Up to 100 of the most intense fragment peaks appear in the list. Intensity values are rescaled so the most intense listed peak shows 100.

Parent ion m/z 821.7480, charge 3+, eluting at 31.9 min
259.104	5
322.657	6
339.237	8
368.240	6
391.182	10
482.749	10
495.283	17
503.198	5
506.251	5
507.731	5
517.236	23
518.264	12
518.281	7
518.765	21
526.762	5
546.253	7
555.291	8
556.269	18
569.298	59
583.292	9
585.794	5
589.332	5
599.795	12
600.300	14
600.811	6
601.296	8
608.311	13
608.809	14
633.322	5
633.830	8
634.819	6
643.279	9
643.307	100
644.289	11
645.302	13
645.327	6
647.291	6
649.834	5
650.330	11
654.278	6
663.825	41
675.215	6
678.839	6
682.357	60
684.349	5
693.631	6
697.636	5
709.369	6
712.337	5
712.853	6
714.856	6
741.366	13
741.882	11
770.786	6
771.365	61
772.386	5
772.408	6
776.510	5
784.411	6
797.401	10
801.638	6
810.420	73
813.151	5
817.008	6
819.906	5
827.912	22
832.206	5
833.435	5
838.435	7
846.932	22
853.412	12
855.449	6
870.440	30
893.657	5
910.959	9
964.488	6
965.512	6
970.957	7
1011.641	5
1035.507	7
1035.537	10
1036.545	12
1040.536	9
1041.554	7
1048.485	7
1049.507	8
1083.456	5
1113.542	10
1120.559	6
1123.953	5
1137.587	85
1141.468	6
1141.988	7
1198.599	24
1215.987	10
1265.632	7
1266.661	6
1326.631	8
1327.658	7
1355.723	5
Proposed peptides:
1. FQHAVVQPGAYQPGLVQPGADQR, 99%
Mods: none
Molecular formula: C110H167N33O32
Monoisotopic mass: 2462.2455 Da
Intensity explained: 62%
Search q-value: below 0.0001
Observed mass: 2462.222 Da
Residues whose order the peaks leave open: F1-H3, A4-V5, P8-G9, G14-L15, G19-R23
Peaks accounted for:
259.104	b(2)-NH3
482.749	b(9)++
495.283	internal PGLVQ
517.236	internal PGAYQ
518.264	b(10)++
546.253	y(5)
569.298	y(11)++
583.292	b(5)
599.795	b(11)++
600.300	b(11)++ isotope
633.322	y(12)++
643.307	y(6)
663.825	b(12)++
682.357	b(6)
684.349	y(20)+++
714.856	y(13)++
741.366	y(14)-H2O++
771.365	y(7)
797.401	b(15)++
810.420	b(7)
846.932	b(16)++
853.412	y(8)-NH3
870.440	y(8)
910.959	b(17)++
964.488	b(9)
965.512	y(9)-H2O
1035.537	b(10)
1036.545	b(10) isotope
1040.536	y(10)
1120.559	y(11)-NH3
1137.587	y(11)
1198.599	b(11)
1265.632	y(12)
1326.631	b(12)

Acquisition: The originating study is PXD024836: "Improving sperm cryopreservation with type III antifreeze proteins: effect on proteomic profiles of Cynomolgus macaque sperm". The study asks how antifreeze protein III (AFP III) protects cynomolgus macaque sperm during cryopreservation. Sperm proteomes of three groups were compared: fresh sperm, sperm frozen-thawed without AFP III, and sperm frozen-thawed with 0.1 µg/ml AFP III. Recorded for this sample: organism: Macaca fascicularis; material: sperm. Proteins were subjected to digestion with trypsin. The mass spectrometer used for acquisition was timsTOF Pro.